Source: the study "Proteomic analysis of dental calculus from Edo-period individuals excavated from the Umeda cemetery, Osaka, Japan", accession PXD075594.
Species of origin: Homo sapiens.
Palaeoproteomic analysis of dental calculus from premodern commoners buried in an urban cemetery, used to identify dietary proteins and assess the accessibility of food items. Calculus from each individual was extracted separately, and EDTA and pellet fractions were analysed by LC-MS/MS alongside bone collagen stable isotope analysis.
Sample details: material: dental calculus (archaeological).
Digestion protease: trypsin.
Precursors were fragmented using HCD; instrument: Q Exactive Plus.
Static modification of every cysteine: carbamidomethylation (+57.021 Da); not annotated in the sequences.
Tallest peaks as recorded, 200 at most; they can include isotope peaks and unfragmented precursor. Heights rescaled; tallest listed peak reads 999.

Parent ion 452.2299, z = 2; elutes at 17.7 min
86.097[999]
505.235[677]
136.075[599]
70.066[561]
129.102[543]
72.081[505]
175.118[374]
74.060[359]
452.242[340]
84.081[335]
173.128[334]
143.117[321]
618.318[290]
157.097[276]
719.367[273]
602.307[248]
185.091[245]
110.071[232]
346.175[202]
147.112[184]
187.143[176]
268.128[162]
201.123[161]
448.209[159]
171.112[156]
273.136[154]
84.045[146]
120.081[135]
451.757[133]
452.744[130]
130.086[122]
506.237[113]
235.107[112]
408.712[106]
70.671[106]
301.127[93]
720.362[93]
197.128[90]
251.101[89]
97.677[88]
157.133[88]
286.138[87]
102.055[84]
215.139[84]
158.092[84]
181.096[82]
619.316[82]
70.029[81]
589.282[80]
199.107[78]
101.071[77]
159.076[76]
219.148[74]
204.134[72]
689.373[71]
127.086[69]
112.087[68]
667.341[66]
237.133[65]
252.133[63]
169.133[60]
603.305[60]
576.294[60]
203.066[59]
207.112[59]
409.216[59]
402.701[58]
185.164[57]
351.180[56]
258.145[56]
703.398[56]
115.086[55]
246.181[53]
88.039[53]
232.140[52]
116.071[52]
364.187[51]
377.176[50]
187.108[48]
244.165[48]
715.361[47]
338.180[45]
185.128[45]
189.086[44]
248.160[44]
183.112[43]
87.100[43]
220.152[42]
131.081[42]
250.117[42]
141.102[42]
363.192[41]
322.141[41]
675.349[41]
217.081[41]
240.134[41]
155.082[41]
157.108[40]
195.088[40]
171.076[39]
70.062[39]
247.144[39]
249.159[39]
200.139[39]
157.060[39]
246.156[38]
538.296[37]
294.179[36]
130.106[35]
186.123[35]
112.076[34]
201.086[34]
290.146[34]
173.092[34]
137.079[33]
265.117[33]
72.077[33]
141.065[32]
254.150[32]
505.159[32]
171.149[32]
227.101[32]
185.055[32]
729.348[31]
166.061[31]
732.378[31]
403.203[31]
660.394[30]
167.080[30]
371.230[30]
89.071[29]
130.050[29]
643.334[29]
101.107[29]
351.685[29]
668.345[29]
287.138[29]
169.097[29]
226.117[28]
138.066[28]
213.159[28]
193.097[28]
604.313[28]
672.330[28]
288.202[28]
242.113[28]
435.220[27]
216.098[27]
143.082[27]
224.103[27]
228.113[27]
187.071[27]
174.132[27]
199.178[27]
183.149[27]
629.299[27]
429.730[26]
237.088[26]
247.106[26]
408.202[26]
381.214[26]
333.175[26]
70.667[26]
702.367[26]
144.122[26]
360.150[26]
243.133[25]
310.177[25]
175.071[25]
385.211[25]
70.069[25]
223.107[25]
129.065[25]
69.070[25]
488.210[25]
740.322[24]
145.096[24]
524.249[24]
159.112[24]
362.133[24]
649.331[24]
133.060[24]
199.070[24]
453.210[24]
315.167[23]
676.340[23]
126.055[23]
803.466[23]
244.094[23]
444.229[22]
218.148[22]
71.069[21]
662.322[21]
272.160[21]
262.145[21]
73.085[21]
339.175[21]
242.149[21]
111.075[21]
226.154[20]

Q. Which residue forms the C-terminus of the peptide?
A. Arginine, i.e. R.

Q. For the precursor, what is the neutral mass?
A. It comes to 902.445 Da, via (m/z − 1.00728) × 2.

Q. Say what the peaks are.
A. 70.066 = P immonium; 74.060 = T immonium; 86.097 = L/I immonium; 87.100 = L/I immonium+i; 112.087 = R-NH3 immonium; 157.097 = a2; 157.108 = y1-H2O; 158.092 = y1-NH3; 167.080 = b2-H2O; 175.118 = y1; 185.091 = b2; 216.098 = y4-NH3^2; 242.149 = internal LGA; 254.150 = internal TLG-H2O; 258.145 = a3; 268.128 = b3-H2O; 272.160 = internal TLG; 286.138 = b3; 287.138 = b3+i; 290.146 = y2; 351.180 = y7-H2O^2; 351.685 = y7-H2O^2+i; 360.150 = y3-NH3; 377.176 = y3; 381.214 = b4-H2O; 408.712 = y8^2; 409.216 = y8^2+i; 448.209 = y4; 488.210 = y5-NH3; 505.235 = y5; 506.237 = y5+i; 618.318 = y6; 619.316 = y6+i; 719.367 = y7

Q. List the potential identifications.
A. {"SPTLGASN[Deamidated]R": "99%"}

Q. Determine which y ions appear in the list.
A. y1, y2, y3, y4, y5, y6, y7 and y8.

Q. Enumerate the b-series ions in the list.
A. b2 and b3.

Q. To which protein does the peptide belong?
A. Myeloperoxidase (MPO, P05164), residues 185 to 193.

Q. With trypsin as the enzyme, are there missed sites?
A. None.